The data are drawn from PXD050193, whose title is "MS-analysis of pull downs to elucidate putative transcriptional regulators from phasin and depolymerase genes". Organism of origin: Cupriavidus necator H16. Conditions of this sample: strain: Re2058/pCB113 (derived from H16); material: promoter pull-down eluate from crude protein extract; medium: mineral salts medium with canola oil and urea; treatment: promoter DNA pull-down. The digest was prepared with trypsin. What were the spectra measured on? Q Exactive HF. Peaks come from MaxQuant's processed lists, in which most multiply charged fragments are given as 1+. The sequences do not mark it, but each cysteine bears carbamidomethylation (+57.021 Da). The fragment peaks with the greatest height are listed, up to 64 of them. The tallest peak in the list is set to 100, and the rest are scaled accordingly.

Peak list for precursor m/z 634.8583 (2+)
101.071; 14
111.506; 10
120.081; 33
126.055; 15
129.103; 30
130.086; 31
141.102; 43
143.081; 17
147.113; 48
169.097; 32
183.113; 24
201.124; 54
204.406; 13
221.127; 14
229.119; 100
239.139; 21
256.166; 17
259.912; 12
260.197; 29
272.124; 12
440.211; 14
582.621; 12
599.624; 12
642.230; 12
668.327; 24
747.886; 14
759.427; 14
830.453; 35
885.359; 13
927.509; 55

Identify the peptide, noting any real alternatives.
  LDLPAGVDVEIK, 99%

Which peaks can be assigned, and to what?
ion	m/z
b2	229.119
y9	927.509
a2	201.124
y1	147.113
int(PA-CO)	141.102
y8	830.453
int(PA)	169.097
y1-NH3	130.086
y1-H2O	129.103
y2	260.197
int(PAGVD)	440.211
y7	759.427
int(GVD)	272.124

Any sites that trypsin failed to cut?
No, none.

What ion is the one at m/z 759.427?
m/z 759.427 corresponds to y7, i.e. the last 7 residues (GVDVEIK), charge 1+.

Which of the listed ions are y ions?
y1, y2, y7, y8 and y9.